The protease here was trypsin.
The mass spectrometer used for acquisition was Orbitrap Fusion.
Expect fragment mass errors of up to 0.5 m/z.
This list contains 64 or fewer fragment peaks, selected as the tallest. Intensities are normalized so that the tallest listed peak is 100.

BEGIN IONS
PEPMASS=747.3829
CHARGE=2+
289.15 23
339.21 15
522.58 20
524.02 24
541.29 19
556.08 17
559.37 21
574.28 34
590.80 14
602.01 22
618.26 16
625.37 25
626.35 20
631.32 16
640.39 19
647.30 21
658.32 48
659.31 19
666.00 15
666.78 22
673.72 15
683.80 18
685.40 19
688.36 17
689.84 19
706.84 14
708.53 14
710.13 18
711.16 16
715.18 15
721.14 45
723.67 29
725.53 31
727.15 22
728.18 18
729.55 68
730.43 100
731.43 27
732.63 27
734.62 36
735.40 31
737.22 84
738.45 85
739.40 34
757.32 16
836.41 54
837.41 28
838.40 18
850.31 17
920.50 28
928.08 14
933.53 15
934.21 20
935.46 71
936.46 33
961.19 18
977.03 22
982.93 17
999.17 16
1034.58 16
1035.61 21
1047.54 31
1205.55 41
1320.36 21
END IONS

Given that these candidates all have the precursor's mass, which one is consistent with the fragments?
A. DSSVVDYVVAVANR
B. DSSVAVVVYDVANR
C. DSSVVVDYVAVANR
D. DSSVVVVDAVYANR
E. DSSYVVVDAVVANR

Candidate B, DSSVAVVVYDVANR. Number of matched b and y ions: 5 for A, 13 for B, 4 for C, 3 for D and 5 for E.

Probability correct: 99%
Fragment matches: 738.45: precursor-H2O++, 737.22: y6, 935.46: y8, 836.41: y7, 658.32: b7, 1205.55: b12, 574.28: y5, 936.46: y8 13C, 837.41: y7 13C, 920.50: b9, 289.15: y2, 1035.61: b10, 559.37: b6, 659.31: b7 13C, 689.84: y13++, 640.39: b7-H2O, 541.29: b6-H2O, 1034.58: y9, 757.32: b8